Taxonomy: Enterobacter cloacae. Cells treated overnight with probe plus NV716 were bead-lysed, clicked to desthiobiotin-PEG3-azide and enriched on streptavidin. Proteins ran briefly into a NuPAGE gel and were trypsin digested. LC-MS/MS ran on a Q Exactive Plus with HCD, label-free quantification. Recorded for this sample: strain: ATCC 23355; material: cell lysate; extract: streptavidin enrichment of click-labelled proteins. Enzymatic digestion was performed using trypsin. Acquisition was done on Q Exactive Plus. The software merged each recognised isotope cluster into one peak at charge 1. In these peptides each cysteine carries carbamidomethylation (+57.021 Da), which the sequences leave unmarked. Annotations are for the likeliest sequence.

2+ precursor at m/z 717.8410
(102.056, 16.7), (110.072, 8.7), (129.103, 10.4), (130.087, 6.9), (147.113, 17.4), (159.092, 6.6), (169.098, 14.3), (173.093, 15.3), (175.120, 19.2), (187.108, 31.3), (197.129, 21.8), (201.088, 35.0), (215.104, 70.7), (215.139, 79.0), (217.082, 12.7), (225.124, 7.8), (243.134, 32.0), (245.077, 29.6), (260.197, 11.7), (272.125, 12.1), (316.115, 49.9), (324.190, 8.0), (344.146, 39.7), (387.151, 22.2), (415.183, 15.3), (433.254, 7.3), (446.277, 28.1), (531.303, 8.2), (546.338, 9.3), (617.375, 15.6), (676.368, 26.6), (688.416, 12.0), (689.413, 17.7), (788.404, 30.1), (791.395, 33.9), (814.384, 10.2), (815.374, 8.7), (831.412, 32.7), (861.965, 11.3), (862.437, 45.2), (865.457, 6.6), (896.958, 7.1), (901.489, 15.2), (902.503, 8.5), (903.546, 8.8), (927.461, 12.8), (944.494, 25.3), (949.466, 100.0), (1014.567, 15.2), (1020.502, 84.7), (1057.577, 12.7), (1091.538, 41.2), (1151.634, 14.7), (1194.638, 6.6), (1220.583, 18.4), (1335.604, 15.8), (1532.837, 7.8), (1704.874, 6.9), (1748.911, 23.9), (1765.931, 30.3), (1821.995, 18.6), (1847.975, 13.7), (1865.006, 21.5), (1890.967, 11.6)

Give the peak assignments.
ion	m/z
y1	147.113
y2	260.197
y3	446.277
y5	676.368
y6	791.395
y7	862.437
y8	949.466
y9	1020.502
y10	1091.538
y11	1220.583
y12	1335.604
b2	215.104
b3	344.146
b4	415.183
y1-H2O	129.103
y1-NH3	130.087
a2	187.108
internal-EA-CO	173.093
internal-EA	201.088
internal-DT	217.082
internal-DE	245.077
internal-EAA	272.125
internal-DEA	316.115
internal-DEAA	387.151
immonium E	102.056
immonium W	159.092

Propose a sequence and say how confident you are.
VDEAASADTEWLK [confident]

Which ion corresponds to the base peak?
The signal at m/z 949.466 is annotated y8: the last 8 residues (SADTEWLK), charge 1+.

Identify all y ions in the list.
y1, y2, y3, y5, y6, y7, y8, y9, y10, y11 and y12.